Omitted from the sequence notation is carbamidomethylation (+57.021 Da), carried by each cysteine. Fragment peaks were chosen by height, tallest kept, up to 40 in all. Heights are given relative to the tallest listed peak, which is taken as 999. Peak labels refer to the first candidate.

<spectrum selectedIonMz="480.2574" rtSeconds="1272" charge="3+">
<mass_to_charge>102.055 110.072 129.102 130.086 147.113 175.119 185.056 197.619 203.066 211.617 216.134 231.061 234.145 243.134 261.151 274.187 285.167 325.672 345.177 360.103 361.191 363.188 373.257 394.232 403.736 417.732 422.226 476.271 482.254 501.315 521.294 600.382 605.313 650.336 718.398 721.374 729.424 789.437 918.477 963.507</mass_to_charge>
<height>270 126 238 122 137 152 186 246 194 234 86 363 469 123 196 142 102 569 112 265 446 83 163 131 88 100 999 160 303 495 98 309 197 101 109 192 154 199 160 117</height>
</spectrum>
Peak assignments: y1 +K 147.113, y2 +S 234.145, y3 +E 363.188, y4 +L 476.271, y5 +E 605.313, y6 +I 718.398, y7 +A 789.437, y8 +E 918.477, b2 +RQ 285.167, b3 +H 422.226, b3++ 211.617, b4 +V 521.294, b4++ 261.151, b5 +E 650.336, b5++ 325.672, b6 +A 721.374, b6++ 361.191, b7++ +I 417.732, b8 +E 963.507, b8++ 482.254, y1-H2O 129.102, y1-NH3 130.086, y2-H2O 216.134, y3-H2O 345.177, a3 394.232, int(IE) 243.134, imm E 102.055, imm H 110.072
Sequences that fit:
1. RQHVEAIELESK - probable, 90%
Calculated mass: 1437.7576 Da | Precursor error: -5.0 ppm | Share of listed intensity explained: 69% | Neutral mass: 1437.750 Da | Order taken from the database: R1-Q2
Looks chimeric with: DDEVQVVR, charge 2, m/z 480.24; its peaks: y1 175.119, b2 231.061, y2 274.187, b3 360.103, y3 373.257, y4 501.315, y5 600.382, y6 729.424

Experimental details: The biological material was derived from Mus musculus. Sample details: strain: B16F10; material: cells; genotype: stable expression of TurboID-MFN2; extract: streptavidin pull-down of biotinylated proteins. Proteins were cut into peptides with trypsin. Note that the data were acquired on Q Exactive with HCD fragmentation.